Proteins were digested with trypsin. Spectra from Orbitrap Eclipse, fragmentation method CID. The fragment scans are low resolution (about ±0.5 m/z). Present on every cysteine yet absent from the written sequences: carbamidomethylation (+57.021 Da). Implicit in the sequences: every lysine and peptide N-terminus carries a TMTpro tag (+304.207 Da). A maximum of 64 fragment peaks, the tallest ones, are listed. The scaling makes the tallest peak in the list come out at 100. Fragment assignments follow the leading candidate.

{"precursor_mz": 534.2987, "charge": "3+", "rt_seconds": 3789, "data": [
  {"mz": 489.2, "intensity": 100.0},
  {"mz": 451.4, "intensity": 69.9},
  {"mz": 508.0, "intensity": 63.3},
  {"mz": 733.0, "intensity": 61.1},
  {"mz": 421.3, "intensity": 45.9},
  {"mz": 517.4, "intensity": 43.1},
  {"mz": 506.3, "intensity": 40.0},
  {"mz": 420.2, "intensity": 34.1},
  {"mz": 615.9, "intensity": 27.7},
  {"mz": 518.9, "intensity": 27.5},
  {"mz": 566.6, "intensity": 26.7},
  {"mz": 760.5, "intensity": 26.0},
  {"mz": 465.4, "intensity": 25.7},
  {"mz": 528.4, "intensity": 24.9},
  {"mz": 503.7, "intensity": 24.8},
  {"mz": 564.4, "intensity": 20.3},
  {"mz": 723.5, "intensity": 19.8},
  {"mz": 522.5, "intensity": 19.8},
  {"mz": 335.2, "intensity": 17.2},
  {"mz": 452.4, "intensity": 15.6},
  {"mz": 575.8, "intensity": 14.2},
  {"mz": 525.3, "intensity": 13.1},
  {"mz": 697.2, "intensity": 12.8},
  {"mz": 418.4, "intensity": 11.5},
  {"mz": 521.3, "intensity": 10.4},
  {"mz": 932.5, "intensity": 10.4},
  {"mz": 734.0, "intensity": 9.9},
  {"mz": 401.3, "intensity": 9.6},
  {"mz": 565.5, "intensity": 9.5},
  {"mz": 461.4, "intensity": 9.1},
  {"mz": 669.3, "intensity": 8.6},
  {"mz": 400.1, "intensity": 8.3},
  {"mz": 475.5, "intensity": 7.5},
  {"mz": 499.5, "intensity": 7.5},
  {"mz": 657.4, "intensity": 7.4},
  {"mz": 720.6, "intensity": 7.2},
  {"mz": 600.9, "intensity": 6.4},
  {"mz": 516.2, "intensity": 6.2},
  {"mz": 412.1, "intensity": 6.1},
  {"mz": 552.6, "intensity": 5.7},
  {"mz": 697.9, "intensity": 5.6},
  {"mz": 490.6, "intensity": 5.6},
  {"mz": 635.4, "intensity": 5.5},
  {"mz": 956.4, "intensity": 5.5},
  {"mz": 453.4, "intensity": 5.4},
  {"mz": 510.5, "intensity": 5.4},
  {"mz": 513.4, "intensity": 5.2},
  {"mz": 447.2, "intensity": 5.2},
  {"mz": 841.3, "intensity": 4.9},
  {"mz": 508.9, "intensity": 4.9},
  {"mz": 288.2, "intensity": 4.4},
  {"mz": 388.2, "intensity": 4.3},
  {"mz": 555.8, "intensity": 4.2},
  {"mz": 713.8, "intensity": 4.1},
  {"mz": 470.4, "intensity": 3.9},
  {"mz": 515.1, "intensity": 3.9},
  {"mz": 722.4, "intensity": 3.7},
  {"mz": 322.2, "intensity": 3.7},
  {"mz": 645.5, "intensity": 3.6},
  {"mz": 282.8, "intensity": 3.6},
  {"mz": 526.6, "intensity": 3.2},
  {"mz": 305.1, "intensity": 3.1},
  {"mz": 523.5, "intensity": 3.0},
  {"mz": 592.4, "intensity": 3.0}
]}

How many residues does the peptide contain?
It contains 11 residues.

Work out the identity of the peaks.
288.2  y2 +IR
401.3  y3 +I
669.3  y5 +HM
335.2  y5 2+
841.3  y7 +GD
421.3  y7 2+
956.4  y8 +D
418.4  b1 +I
517.4  b2 +V
645.5  b3 +Q
760.5  b4 +D
932.5  b6 +GD
600.9  b8 2+ +HM
657.4  b9 2+ +I
499.5  b2-H2O
489.2  a2
528.4  parent-H2O 3+

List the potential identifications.
IVQDGDHMIIR (prob. 0.99)